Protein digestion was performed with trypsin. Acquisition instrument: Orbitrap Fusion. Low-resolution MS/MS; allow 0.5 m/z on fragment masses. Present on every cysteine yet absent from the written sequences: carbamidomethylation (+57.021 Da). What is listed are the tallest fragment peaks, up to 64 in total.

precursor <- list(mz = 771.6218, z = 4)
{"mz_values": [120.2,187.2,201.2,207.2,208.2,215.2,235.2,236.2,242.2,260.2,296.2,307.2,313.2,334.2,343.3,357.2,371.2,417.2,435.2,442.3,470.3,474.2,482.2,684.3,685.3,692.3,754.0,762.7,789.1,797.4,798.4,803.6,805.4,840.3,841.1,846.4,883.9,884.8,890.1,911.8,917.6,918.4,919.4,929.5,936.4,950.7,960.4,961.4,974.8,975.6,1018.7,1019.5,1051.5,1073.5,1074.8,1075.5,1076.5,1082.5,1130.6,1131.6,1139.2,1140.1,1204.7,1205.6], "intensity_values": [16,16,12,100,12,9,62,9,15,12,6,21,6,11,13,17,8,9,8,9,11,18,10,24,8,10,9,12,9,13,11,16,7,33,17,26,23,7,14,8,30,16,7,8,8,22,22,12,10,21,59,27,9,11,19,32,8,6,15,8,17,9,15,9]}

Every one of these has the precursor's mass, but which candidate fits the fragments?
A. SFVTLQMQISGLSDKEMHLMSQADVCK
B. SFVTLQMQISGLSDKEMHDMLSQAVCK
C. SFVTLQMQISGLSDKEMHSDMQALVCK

Select B (SFVTLQMQISGLSDKEMHDMLSQAVCK). Matched b and y ions per candidate: 19 for A, 22 for B and 18 for C.

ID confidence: very high
Fragment annotation:
307.2  y2
692.3  y6
805.4  y7
936.4  y8
1051.5  y9
789.1  y13^2+
890.1  y15^2+
974.8  y17^2+
1018.7  y18^2+
1139.2  y20^2+
1204.7  y21^2+
803.6  y21^3+
883.9  y23^3+
950.7  y25^3+
235.2  b2
334.2  b3
435.2  b4
1074.8  b19^2+
840.3  y22-H2O^3+
417.2  b4-H2O
207.2  a2
846.4  y14^2+ or y22^3+
917.6  y24^3+ or b8-H2O
120.2  imm(F)